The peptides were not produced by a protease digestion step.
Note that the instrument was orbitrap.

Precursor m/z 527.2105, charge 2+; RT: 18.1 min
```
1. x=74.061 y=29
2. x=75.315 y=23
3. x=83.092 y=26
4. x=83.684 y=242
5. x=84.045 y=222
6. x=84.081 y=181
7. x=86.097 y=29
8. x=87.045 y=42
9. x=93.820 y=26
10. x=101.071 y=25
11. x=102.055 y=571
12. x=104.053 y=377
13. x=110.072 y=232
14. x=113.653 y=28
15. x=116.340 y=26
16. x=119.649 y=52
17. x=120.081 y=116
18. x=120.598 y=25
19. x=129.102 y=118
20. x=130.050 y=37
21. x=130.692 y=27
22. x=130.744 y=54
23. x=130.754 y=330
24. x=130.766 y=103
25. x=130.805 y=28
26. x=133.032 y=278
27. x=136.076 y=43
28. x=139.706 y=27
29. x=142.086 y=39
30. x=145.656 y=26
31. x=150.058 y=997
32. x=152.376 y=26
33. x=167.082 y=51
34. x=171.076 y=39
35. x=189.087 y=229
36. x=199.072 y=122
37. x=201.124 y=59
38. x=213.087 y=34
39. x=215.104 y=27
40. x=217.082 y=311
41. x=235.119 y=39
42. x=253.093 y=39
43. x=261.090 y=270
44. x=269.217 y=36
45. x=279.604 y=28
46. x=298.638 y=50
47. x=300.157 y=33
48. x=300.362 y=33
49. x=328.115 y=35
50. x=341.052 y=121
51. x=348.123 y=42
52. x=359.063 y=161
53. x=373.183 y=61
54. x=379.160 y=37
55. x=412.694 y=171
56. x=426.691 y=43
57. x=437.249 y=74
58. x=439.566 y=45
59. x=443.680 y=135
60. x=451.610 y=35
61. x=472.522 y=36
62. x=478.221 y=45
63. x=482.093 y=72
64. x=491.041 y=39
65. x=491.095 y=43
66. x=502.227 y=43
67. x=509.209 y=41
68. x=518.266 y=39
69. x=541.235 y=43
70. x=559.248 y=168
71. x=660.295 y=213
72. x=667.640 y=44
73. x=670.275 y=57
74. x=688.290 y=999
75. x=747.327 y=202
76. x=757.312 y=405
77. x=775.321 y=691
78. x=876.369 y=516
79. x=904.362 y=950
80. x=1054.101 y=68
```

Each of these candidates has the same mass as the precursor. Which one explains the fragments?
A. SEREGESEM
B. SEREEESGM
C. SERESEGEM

Answer: A

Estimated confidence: 0.99
Explained peaks:
y(1)	150.058
b(2)	217.082
b(3)	373.183
b(4)	502.227
b(5)	559.248
b(6)	688.290
b(7)	775.321
b(8)	904.362
y(2)-H2O	261.090
y(3)-H2O	348.123
b(2)-H2O	199.072
b(5)-H2O	541.235
b(6)-H2O	670.275
b(7)-H2O	757.312
b(7)-H2O++	379.160
b(8)-H2O++	443.680
a(2)	189.087
a(6)	660.295
a(7)	747.327
a(8)	876.369
imm. E-H2O	84.045
imm. E	102.055
imm. M	104.053